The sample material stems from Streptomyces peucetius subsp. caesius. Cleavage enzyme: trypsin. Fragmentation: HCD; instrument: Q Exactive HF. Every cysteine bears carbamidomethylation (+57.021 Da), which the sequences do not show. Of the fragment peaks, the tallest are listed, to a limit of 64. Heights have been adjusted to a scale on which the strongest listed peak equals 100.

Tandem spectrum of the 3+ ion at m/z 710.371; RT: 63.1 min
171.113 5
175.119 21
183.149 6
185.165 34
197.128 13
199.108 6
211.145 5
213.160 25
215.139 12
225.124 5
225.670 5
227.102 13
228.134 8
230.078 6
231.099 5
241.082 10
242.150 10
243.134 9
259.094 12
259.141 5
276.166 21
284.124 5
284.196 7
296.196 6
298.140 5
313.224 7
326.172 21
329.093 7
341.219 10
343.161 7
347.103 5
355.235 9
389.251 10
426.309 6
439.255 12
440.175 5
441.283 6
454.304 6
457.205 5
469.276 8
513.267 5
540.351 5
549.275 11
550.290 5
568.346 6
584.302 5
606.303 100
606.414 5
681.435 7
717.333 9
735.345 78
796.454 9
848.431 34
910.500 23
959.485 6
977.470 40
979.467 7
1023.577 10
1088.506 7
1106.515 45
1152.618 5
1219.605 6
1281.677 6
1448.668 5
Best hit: IVAGLGGIDNIEEIEGCITR, probability 99%
PTMs: only the fixed ones
Cleavages seen: 17 of 19
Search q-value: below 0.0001
Neutral mass: 2128.091 Da
Fragment assignments: 171.113 is internal VA | 175.119 is y1 | 185.165 is a2 | 197.128 is internal IT-H2O | 213.160 is b2 | 215.139 is internal IT | 225.124 is internal IE-H2O | 228.134 is internal NI | 230.078 is internal DN | 231.099 is internal EE-CO | 241.082 is internal EE-H2O | 242.150 is internal AGL | 243.134 is internal IE | 259.094 is internal EE | 259.141 is y2-NH3 | 276.166 is y2 | 284.196 is b3 | 313.224 is a4 | 329.093 is internal EGC-H2O | 341.219 is b4 | 343.161 is internal IDN | 347.103 is internal EGC | 389.251 is y3 | 426.309 is a5 | 454.304 is b5 | 540.351 is a7 | 549.275 is y4 | 568.346 is b7 | 606.303 is y5 | 681.435 is b8 | 717.333 is y6-H2O | 735.345 is y6 | 796.454 is b9 | 848.431 is y7 | 910.500 is b10 | 977.470 is y8 | 1023.577 is b11 | 1088.506 is y9-H2O | 1106.515 is y9 | 1152.618 is b12 | 1219.605 is y10 | 1281.677 is b13 | 1448.668 is y12